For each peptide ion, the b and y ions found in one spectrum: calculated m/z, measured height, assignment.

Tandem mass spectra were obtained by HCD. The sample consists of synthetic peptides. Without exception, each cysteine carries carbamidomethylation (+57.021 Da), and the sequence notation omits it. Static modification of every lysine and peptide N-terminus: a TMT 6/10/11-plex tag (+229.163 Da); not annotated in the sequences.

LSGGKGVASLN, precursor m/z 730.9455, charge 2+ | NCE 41
- 133.061 | 9 y1
- 246.145 | 3 y2
- 343.254 | 52 b1
- 430.286 | 27 b2
- 451.297 | 12 b5 2+
- 479.808 | 40 b6 2+
- 487.308 | 10 b3
- 529.342 | 76 b7 2+
- 544.329 | 13 b4
- 564.861 | 89 b8 2+
- 608.377 | 100 b9 2+
- 664.919 | 21 b10 2+
- 917.562 | 6 y7
- 958.609 | 15 b6
- 974.583 | 12 y8
- 1031.605 | 14 y9
- 1118.637 | 19 y10
- 1128.714 | 4 b8
- 1215.746 | 6 b9

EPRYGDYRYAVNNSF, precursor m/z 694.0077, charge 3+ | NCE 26
- 359.213 | 67 b1
- 474.243 | 100 b6 2+
- 861.405 | 50 y14 2+

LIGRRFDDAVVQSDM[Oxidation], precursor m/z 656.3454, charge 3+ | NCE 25
- 166.053 | 43 y1
- 281.080 | 22 y2
- 368.112 | 22 y3
- 413.285 | 4 b5 2+
- 496.171 | 16 y4
- 544.332 | 63 b7 2+
- 595.239 | 10 y5
- 601.846 | 100 b8 2+
- 637.364 | 10 b9 2+
- 686.899 | 26 b10 2+
- 736.433 | 26 b11 2+
- 765.345 | 10 y7
- 800.462 | 29 b12 2+
- 843.978 | 10 b13 2+
- 880.372 | 2 y8
- 901.492 | 29 b14 2+

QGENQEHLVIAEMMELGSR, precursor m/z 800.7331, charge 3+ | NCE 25
- 175.119 | 4 y1
- 262.151 | 3 y2
- 319.172 | 4 y3
- 432.257 | 6 y4
- 526.752 | 92 b7 2+
- 544.293 | 3 b3
- 561.299 | 5 y5
- 583.294 | 94 b8 2+
- 632.828 | 100 b9 2+
- 658.336 | 2 b4
- 689.370 | 51 b10 2+
- 692.340 | 10 y6
- 724.888 | 27 b11 2+
- 743.381 | 10 y13 2+
- 786.394 | 9 b5
- 789.410 | 30 b12 2+
- 823.380 | 13 y7
- 854.930 | 10 b13 2+
- 915.437 | 21 b6
- 920.450 | 4 b14 2+
- 928.953 | 2 y16 2+
- 952.423 | 25 y8
- 984.971 | 10 b15 2+
- 1023.460 | 40 y9
- 1041.514 | 4 b16 2+
- 1052.496 | 4 b7
- 1070.024 | 2 b17 2+
- 1113.540 | 2 b18 2+
- 1136.544 | 46 y10
- 1235.612 | 40 y11
- 1348.696 | 14 y12
- 1485.755 | 2 y13

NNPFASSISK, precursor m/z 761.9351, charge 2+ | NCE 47
- 344.213 | 100 b1
- 376.276 | 25 y1
- 458.256 | 64 b2
- 463.308 | 32 y2
- 555.309 | 19 b3
- 576.392 | 9 y3
- 663.424 | 10 y4
- 702.377 | 16 b4
- 750.456 | 11 y5
- 773.414 | 11 b5
- 821.493 | 7 y6
- 860.446 | 3 b6
- 947.478 | 3 b7
- 1065.614 | 3 y8

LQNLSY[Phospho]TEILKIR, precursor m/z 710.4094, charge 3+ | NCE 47
- 175.119 | 91 y1
- 288.203 | 27 y2
- 323.234 | 9 y3 2+
- 343.254 | 87 b1
- 379.776 | 11 y4 2+
- 436.318 | 20 y5 2+
- 471.313 | 80 b2
- 500.839 | 5 y6 2+
- 551.363 | 5 y7 2+
- 585.356 | 100 b3
- 645.461 | 12 y3
- 672.878 | 1 y8 2+
- 698.440 | 34 b4
- 716.394 | 4 y9 2+
- 758.545 | 16 y4
- 785.472 | 27 b5
- 871.629 | 11 y5
- 1000.672 | 7 y6
- 1028.502 | 2 b6
- 1101.719 | 8 y7
- 1129.549 | 2 b7
- 1258.592 | 4 b8
- 1431.781 | 3 y9
- 1544.865 | 2 y10

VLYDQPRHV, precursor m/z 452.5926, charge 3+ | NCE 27
- 118.086 | 15 y1
- 254.653 | 20 y4 2+
- 255.145 | 8 y2
- 318.682 | 11 y5 2+
- 329.239 | 18 b1
- 376.196 | 6 y6 2+
- 411.246 | 5 y3
- 442.323 | 78 b2
- 457.728 | 3 y7 2+
- 508.299 | 100 y4
- 514.270 | 2 y8 2+
- 551.316 | 36 b7 2+
- 605.386 | 38 b3
- 619.846 | 58 b8 2+
- 636.358 | 13 y5
- 720.413 | 83 b4
- 751.385 | 13 y6
- 848.472 | 7 b5
- 914.448 | 1 y7